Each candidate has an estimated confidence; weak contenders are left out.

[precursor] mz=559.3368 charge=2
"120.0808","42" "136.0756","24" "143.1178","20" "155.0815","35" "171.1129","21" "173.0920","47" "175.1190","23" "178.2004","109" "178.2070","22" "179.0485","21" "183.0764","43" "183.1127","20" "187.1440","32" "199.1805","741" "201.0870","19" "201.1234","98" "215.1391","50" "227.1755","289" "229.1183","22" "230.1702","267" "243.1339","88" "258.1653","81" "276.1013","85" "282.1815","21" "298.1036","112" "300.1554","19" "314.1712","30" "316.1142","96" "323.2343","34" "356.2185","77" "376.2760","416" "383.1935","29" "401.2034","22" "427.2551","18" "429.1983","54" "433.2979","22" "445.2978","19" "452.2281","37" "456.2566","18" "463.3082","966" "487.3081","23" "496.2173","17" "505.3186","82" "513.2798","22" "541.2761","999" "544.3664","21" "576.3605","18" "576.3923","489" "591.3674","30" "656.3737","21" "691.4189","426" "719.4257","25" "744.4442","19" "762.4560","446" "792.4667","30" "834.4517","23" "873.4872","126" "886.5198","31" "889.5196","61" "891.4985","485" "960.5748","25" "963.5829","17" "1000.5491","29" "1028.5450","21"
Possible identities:
1. LIEADISK(tmt)	confident, 99%
Precursor error: -0.3 ppm | Backbone bonds with an ion: 6 of 7 | Protein: CDK5 regulatory subunit-associated protein 3 (Cdk5rap3, Q99LM2) | Position in protein: 482-489 | Precursor neutral mass: 1116.659 Da | Stretches of unproven order: none
Peak annotations: int. EA-CO (173.09); int. EA-H2O (183.08); int. IS-H2O (183.11); a(2) (199.18); int. EA (201.09); int. IS (201.12); int. IE-CO (215.14); b(2) (227.18); int. DI (229.12); intact tag (230.17); int. IE (243.13); int. EAD-H2O (298.10); int. ADI (300.16); int. IEA (314.17); int. EAD (316.11); b(3) (356.22); y(1) (376.28); b(4) (427.26); int. IEAD (429.20); y(2)-H2O (445.30); y(2) (463.31); y(3) (576.39); y(4) (691.42); y(5)-H2O (744.44); y(5) (762.46); y(6)-H2O (873.49); y(6) (891.50)

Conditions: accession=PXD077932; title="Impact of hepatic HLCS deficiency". The sample is from Mus musculus. Conditions of this sample: run type: fraction series; material: liver; genotype: Hlcs floxed; time: 24 h fasted; tmt mix: eGFP-injected control and iCre-injected Hlcs liver knockout; fraction: 18. Proteins were cut into peptides with trypsin. Mass spectrometer: Orbitrap Fusion Lumos. Fragmentation method: HCD.